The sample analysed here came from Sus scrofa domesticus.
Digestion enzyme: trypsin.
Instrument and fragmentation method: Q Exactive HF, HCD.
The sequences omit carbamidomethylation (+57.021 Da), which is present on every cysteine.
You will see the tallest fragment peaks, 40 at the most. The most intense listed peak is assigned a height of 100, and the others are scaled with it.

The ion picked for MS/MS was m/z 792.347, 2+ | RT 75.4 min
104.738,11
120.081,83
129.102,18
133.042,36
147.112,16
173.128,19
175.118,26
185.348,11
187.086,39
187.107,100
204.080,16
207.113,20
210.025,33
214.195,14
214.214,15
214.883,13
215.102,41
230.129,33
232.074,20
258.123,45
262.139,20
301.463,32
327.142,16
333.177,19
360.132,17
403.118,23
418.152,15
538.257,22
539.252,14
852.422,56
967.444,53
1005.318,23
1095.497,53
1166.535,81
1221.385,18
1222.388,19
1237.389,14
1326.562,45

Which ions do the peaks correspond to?
175.12 (y1 +R), 538.26 (y4 +AYE), 852.42 (y7 +SNL), 967.44 (y8 +D), 1095.50 (y9 +Q), 1166.54 (y10 +A), 1326.56 (y11 +C), 258.12 (b2 +AW), 418.15 (b3 +C), 539.25 (y9-H2O++), 230.13 (a2), 360.13 (int. CAQ), 133.04 (imm. C(cam))

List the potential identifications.
AWCAQDSNLAYER (confident)

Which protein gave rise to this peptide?
Bcl-2-like protein 15 (A0A8D0QWQ9), residues 98 to 110; the same sequence is also encoded elsewhere (other genes: 12).